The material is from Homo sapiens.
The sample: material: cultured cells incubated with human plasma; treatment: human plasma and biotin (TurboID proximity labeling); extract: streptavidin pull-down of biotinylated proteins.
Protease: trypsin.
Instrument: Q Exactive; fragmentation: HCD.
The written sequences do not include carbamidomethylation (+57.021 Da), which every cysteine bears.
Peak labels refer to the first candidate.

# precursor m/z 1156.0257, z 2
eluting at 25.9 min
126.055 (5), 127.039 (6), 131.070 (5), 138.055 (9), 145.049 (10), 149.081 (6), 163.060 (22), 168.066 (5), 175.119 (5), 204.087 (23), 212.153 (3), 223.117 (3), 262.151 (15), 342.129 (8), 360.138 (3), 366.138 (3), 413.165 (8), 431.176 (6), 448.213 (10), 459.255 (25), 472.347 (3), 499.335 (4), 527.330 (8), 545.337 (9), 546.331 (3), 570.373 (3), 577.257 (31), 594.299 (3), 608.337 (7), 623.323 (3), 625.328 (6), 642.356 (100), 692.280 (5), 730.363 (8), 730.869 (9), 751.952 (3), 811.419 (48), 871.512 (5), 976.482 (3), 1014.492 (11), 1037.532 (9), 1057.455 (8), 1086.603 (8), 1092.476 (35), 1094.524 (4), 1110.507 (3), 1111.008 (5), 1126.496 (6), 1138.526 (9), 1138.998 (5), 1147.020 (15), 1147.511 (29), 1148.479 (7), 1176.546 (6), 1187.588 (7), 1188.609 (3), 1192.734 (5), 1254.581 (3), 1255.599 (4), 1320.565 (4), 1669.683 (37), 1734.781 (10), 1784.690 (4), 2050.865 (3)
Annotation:
- y1, 175.119
- y2, 262.151
- y4, 448.213
- y5, 577.257
- y6, 692.280
- y9, 1057.455
- y14, 1669.683
- y15, 1784.690
- b5, 527.330
- b6, 642.356
- b11, 1254.581
- b15, 1734.781
- b6-NH3, 625.328
- b8-NH3, 811.419
- a5, 499.335
- p-H2O^2+, 1147.020
- p-NH3^2+, 1147.511
Peptide candidates:
- RVSALN[Deamidated]SVHCEHVEDEGESR (90%)
Theoretical neutral mass: 2310.0295 Da; Precursor mass error: +3.2 ppm; Intensity explained: 50%; Cleavages seen: 8 of 19; Residues the ladder does not order: R1-L5, S7-E11, H12-E14, G17-E18